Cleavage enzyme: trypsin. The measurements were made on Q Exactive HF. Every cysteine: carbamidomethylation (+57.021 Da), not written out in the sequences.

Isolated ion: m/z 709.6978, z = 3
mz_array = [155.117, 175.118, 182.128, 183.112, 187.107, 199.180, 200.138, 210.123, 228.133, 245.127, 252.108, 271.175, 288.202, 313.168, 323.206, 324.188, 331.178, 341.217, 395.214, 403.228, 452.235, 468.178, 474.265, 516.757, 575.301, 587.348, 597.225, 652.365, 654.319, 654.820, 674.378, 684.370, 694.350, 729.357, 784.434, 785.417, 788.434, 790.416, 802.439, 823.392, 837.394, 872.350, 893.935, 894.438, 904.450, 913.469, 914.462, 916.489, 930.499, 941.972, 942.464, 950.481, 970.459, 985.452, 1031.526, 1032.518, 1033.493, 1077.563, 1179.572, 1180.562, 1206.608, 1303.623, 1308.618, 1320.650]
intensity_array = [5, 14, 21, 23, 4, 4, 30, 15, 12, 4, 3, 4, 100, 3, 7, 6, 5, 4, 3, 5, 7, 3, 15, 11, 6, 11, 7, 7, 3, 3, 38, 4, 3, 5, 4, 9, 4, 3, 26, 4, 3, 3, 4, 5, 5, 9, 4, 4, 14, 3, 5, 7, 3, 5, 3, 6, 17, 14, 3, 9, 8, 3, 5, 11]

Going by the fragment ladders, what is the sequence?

The uncharged mass of the precursor at m/z 709.6978 (3+) is 2126.072 Da.

In the y series, reading runs from the C-terminus and begins at water plus a proton (19.018):
y1 175.118: +156.100 = R
y2 288.202: +113.084 = L/I
y3 403.228: +115.026 = D
y4 474.265: +71.037 = A
y5 587.348: +113.083 = L/I
y6 674.378: +87.030 = S
y7 802.439: +128.061 = Q
y8 930.499: +128.060 = Q
y9 1077.563: +147.064 = F
y10 1206.608: +129.045 = E
y11 1320.650: +114.042 = N
From the final y ion to the whole peptide (MH+): 806.43 = a gap, left open

b series, N-terminal end first, starting from the mass of a proton (1.007):
b2 228.133: +227.126 = possibly A + R, or L/I + N, or Q + V (order not shown)
b3 341.217: +113.084 = L/I

Across the two ladders, b 341.217 to the complement of y 1320.650: 466.22 = a gap, left open

Sequence with mass gaps: [227.126 Da]L[466.22 Da]NEFQQSLADLR. Mass does not tell L from I, so L stands for either.

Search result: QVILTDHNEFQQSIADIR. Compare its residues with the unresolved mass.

QV weighs 227.127, for the gap of 227.126.
LTDH weighs 466.218, for the gap of 466.22.
The whole peptide comes to 2126.076 Da, against 2126.072 measured.

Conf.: 99%
Fragment ions: 288.20 y2, 674.38 y6, 200.14 a2, 802.44 y7, 1033.49 b9-NH3, 474.27 y4, 210.12 b2-H2O, 930.50 y8, 1077.56 y9, 175.12 y1, 228.13 b2, 1320.65 y11, 587.35 y5, 516.76 b9-H2O 2+, 1180.56 b10-NH3, 913.47 y8-NH3, 785.42 y7-NH3, 1206.61 y10, 652.37 b6-H2O, 950.48 y16 2+, 323.21 b3-H2O, 452.24 b8-H2O 2+, 324.19 b3-NH3, 894.44 y15 2+ isotope, 403.23 y3, 904.45 b8-NH3, 729.36 y12 2+, 1308.62 b11-NH3, 893.94 y15 2+, 271.18 y2-NH3, 784.43 y7-H2O, 341.22 b3, 395.21 b7-H2O 2+, 941.97 y16-NH3 2+, 654.82 b11-H2O 2+ isotope, 837.39 y14 2+, 1303.62 y11-NH3, 468.18 int. TDHN, 252.11 int. HN, 1179.57 b10-H2O, 654.32 b11-H2O 2+
Probably co-isolated: KAMPFVNQNDDDAFKIYN, charge 3, m/z 710.67; its peaks: 331.18 b3, 575.30 b5, 684.37 y5, 985.45 y8